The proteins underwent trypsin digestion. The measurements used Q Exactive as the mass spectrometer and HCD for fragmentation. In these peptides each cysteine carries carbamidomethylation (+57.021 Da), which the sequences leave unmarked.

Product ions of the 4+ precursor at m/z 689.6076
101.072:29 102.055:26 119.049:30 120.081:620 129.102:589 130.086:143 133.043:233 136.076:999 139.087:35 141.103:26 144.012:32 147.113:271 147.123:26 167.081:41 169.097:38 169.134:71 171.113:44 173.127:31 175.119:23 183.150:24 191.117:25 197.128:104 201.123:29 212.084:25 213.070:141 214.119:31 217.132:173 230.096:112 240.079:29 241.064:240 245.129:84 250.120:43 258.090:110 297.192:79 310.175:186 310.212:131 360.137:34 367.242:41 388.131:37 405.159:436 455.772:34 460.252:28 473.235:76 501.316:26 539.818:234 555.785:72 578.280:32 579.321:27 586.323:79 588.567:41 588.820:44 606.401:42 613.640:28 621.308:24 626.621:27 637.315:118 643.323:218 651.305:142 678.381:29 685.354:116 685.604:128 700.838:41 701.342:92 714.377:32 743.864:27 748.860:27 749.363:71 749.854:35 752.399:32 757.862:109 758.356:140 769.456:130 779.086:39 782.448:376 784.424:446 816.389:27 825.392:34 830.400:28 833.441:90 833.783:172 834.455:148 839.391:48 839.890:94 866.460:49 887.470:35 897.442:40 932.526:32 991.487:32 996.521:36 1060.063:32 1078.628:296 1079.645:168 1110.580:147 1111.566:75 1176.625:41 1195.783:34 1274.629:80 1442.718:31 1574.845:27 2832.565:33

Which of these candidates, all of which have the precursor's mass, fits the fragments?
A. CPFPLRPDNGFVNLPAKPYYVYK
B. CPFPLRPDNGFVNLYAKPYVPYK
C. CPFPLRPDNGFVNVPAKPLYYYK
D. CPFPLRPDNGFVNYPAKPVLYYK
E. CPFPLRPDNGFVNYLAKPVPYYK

Select D (CPFPLRPDNGFVNYPAKPVLYYK).

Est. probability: 99%
Marked peaks: 120.081 is imm. F, 129.102 is y1-H2O, 130.086 is y1-NH3, 133.043 is a1, 136.076 is imm. Y, 141.103 is int PA-CO, 147.113 is y1, 169.097 is int PA, 169.134 is int PV-CO, 197.128 is int PV, 214.119 is int VN, 217.132 is int PF-CO, 230.096 is a2, 240.079 is b2-H2O, 245.129 is int PF, 258.090 is b2, 297.192 is int PAK, 310.175 is y2, 310.212 is int PVL, 367.242 is int PLR, 405.159 is b3, 455.772 is y7²⁺, 460.252 is int YPAK, 473.235 is y3, 539.818 is y9²⁺, 579.321 is int PLRPD, 586.323 is y4, 588.567 is y20⁴⁺, 588.820 is y20⁴⁺ isotope, 651.305 is b11²⁺, 678.381 is y11²⁺, 685.354 is precursor-NH3⁴⁺, 685.604 is precursor-NH3⁴⁺ isotope, 700.838 is b12²⁺, 714.377 is y18³⁺, 748.860 is b13-H2O²⁺, 757.862 is b13²⁺, 782.448 is y6, 784.424 is y20³⁺, 830.400 is b14-H2O²⁺, 833.441 is y21³⁺, 839.391 is b14²⁺, 839.890 is b14²⁺ isotope, 1078.628 is y9